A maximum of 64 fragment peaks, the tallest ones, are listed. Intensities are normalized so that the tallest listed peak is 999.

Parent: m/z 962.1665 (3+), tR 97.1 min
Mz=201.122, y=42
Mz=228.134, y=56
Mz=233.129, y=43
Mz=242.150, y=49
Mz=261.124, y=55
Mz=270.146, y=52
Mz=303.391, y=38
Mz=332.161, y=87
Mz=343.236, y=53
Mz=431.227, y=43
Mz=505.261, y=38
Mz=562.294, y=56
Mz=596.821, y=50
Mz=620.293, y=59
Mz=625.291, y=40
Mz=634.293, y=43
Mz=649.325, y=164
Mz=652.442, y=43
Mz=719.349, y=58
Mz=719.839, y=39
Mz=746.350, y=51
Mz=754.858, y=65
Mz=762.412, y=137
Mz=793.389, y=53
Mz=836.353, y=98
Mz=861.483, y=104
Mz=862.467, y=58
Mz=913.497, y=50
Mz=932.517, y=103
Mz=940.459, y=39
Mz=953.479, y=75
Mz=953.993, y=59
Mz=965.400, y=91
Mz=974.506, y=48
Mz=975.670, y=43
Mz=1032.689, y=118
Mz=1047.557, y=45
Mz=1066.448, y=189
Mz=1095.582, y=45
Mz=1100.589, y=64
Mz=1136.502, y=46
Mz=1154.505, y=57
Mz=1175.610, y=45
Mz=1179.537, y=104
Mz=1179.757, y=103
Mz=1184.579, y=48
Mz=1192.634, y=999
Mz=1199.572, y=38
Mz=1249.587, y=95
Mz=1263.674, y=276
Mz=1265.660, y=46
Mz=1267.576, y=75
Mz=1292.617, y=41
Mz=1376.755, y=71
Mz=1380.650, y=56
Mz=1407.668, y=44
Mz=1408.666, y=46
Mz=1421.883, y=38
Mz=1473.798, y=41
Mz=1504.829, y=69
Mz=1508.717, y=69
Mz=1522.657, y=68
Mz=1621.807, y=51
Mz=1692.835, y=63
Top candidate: unidentified
Neutral mass: 2883.478 Da

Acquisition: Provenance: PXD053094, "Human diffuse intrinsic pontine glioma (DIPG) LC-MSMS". The biological material was derived from Homo sapiens. The sample: material: anti-Flag immunoprecipitate from whole-cell lysate; extract: Flag affinity pull-down, SDS-PAGE gel bands. Cleavage enzyme: trypsin. Data were collected with HCD fragmentation on Q Exactive HF.